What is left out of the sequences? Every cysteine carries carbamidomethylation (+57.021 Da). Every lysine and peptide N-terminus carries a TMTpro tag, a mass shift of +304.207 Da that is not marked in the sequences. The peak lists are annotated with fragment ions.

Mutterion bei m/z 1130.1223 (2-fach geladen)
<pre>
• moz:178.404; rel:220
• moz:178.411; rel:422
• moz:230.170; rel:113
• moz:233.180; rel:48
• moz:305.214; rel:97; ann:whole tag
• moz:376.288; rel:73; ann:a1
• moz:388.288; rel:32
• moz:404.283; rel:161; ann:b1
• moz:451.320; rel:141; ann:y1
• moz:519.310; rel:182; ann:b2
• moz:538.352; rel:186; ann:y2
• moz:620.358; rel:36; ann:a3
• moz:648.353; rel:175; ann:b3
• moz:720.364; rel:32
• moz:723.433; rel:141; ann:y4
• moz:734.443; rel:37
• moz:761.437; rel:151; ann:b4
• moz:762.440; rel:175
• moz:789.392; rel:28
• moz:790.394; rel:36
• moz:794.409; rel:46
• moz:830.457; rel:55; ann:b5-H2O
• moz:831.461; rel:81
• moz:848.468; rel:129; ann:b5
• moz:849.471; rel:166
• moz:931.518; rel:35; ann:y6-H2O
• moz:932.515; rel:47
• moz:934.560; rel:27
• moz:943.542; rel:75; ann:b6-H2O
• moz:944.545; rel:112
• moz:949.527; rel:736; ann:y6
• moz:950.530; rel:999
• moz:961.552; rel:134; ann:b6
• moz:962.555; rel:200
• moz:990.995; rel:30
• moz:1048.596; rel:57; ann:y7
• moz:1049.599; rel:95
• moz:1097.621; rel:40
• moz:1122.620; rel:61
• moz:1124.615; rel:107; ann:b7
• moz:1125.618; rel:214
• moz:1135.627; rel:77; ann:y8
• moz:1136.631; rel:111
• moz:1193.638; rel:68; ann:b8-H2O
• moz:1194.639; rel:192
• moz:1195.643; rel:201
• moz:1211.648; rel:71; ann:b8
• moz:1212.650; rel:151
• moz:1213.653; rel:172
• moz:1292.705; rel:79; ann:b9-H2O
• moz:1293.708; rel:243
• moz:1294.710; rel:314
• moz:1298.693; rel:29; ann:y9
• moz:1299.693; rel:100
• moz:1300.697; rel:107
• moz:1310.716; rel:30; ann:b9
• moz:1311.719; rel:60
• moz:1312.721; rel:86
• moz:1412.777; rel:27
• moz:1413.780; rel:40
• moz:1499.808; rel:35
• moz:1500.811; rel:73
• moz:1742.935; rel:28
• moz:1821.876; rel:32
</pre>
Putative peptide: VDELSLYSVPEGQSK - 99%
Elemental formula: C88[13C]14H165N19[15N]4O33
Error: +0.4 ppm
Backbone bonds with an ion: 12 of 14
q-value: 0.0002
Protein match: MICOS complex subunit MIC26 (APOO, Q9BUR5)
Location: 37-51
Neutral mass: 2258.230 Da
Order not shown by the fragments: P10-E11, G12-Q13

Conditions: Sample source (organism): Homo sapiens. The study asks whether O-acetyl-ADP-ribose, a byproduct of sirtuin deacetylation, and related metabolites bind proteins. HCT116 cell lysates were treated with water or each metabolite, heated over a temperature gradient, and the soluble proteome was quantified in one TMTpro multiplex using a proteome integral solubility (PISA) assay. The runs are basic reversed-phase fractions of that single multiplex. The sample: strain: HCT116; material: cell lysate; extract: soluble fraction after 48-58 °C heat gradient; multiplexed treatments: water control, O-acetyl-ADP-ribose, ADP-ribose, nicotinamide, NAD, AMP (1 mM each). Protease: trypsin. Instrument = Orbitrap Fusion Lumos; fragmentation = HCD.